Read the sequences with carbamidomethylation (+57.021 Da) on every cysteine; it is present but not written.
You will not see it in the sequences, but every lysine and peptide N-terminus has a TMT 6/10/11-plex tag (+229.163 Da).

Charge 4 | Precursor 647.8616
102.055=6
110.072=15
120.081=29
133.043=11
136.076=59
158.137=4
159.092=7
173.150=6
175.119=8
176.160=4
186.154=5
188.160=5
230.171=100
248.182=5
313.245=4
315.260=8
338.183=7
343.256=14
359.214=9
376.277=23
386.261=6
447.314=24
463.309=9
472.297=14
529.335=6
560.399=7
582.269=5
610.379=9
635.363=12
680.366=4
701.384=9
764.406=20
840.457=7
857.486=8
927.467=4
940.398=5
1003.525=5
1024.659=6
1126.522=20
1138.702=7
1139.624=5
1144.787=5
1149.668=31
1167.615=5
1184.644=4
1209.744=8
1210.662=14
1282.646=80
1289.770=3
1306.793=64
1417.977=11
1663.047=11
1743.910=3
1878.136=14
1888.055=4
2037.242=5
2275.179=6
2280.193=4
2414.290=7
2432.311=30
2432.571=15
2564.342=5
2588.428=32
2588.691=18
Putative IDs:
1. LWGDRYFDPANGKFSK - 0.99
Mods: only the fixed ones | Theoretical neutral mass: 2587.4156 Da | Matched intensity: 57% | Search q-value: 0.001 | From protein: Elongation factor 2 (EEF2, P13639) | Taxon: Homo sapiens | Residues the ladder does not order: G3-D4, Y6-F7, G12-K13
Fragment annotation:
102.055=6 ?
110.072=15 ?
120.081=29 Imm-F
133.043=11 ?
136.076=59 Imm-Y
158.137=4 ?
159.092=7 Imm-W
173.150=6 ?
175.119=8 ?
176.160=4 ?
186.154=5 ?
188.160=5 ?
230.171=100 cleaved tag
248.182=5 ?
313.245=4 ?
315.260=8 a1
338.183=7 ?
343.256=14 b1
359.214=9 ?
376.277=23 y1
386.261=6 ?
447.314=24 ?
463.309=9 y2
472.297=14 ?
529.335=6 b2
560.399=7 ?
582.269=5 internal DRYF
610.379=9 y3
635.363=12 ?
680.366=4 ?
701.384=9 b4
764.406=20 ?
840.457=7 b5-NH3
857.486=8 b5
927.467=4 ?
940.398=5 ?
1003.525=5 b6-NH3
1024.659=6 y5
1126.522=20 ?
1138.702=7 y6
1139.624=5 a7
1144.787=5 ?
1149.668=31 ?
1167.615=5 b7
1184.644=4 ?
1209.744=8 y7
1210.662=14 ?
1282.646=80 b8
1289.770=3 y8-NH3
1306.793=64 y8
1417.977=11 ?
1663.047=11 ?
1743.910=3 ?
1878.136=14 ?
1888.055=4 y12
2037.242=5 ?
2275.179=6 ?
2280.193=4 ?
2414.290=7 ?
2432.311=30 ?
2432.571=15 ?
2564.342=5 ?
2588.428=32 parent
2588.691=18 ?

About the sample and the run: Taxonomy: Homo sapiens. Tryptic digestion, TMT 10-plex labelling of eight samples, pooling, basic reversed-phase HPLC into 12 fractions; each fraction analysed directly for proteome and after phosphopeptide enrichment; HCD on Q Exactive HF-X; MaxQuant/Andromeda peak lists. The protein sample was treated with trypsin for digestion. Analysis was carried out on Q Exactive HF-X. Peaks come from MaxQuant's processed lists, in which most multiply charged fragments are given as 1+.